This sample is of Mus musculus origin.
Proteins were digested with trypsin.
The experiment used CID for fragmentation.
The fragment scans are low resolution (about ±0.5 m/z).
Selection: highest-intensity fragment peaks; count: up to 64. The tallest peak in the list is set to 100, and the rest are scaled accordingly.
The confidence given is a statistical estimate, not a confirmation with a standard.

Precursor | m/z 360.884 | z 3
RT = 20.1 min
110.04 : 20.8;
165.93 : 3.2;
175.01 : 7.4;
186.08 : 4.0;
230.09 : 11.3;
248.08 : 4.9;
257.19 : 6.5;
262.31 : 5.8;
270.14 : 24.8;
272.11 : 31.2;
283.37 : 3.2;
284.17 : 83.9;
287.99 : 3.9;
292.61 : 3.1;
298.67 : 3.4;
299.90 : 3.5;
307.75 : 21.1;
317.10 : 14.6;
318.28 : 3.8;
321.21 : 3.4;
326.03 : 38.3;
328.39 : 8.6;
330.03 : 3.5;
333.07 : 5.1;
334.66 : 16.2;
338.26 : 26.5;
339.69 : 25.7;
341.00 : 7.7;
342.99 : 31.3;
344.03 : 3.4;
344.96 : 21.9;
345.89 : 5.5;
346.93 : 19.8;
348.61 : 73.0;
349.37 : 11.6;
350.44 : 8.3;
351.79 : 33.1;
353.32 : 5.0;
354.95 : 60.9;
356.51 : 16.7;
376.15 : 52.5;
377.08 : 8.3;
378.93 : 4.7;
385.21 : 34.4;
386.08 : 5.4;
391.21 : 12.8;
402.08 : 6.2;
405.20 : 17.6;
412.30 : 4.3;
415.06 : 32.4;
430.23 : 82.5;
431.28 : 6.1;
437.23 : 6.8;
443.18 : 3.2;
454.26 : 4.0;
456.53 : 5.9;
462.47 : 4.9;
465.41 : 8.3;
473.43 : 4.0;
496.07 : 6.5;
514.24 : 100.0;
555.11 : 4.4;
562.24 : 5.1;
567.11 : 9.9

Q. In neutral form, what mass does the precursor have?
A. Computed: 1079.630 Da. Method: (m/z − 1.00728) × 3.

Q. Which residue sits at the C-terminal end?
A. Arginine, i.e. R.

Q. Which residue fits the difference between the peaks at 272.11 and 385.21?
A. The gap equals 113.10 and corresponds to leucine or isoleucine (L/I), which has a residue mass of 113.08.

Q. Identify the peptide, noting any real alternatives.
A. (tmt)-SIHEIPR
Certainty: firm

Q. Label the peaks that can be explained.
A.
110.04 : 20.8 imm(H);
165.93 : 3.2 ?;
175.01 : 7.4 y1;
186.08 : 4.0 ?;
230.09 : 11.3 ?;
248.08 : 4.9 ?;
257.19 : 6.5 ?;
262.31 : 5.8 ?;
270.14 : 24.8 ?;
272.11 : 31.2 y2;
283.37 : 3.2 ?;
284.17 : 83.9 b3^2;
287.99 : 3.9 ?;
292.61 : 3.1 ?;
298.67 : 3.4 ?;
299.90 : 3.5 ?;
307.75 : 21.1 ?;
317.10 : 14.6 b1 or y5-H2O^2;
318.28 : 3.8 ?;
321.21 : 3.4 ?;
326.03 : 38.3 y5^2;
328.39 : 8.6 ?;
330.03 : 3.5 ?;
333.07 : 5.1 ?;
334.66 : 16.2 ?;
338.26 : 26.5 ?;
339.69 : 25.7 b4-H2O^2;
341.00 : 7.7 ?;
342.99 : 31.3 ?;
344.03 : 3.4 ?;
344.96 : 21.9 ?;
345.89 : 5.5 ?;
346.93 : 19.8 ?;
348.61 : 73.0 b4^2;
349.37 : 11.6 ?;
350.44 : 8.3 ?;
351.79 : 33.1 ?;
353.32 : 5.0 ?;
354.95 : 60.9 precursor-H2O^3;
356.51 : 16.7 ?;
376.15 : 52.5 ?;
377.08 : 8.3 ?;
378.93 : 4.7 ?;
385.21 : 34.4 y3;
386.08 : 5.4 y3 13C;
391.21 : 12.8 ?;
402.08 : 6.2 ?;
405.20 : 17.6 b5^2;
412.30 : 4.3 ?;
415.06 : 32.4 ?;
430.23 : 82.5 b2;
431.28 : 6.1 b2 13C;
437.23 : 6.8 ?;
443.18 : 3.2 ?;
454.26 : 4.0 ?;
456.53 : 5.9 ?;
462.47 : 4.9 ?;
465.41 : 8.3 ?;
473.43 : 4.0 ?;
496.07 : 6.5 ?;
514.24 : 100.0 y4;
555.11 : 4.4 ?;
562.24 : 5.1 ?;
567.11 : 9.9 ?

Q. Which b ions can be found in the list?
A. b2, b3, b4 and b5.

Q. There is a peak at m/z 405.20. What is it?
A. m/z 405.20 represents b5^2, namely the first 5 residues (SIHEI), charge 2+.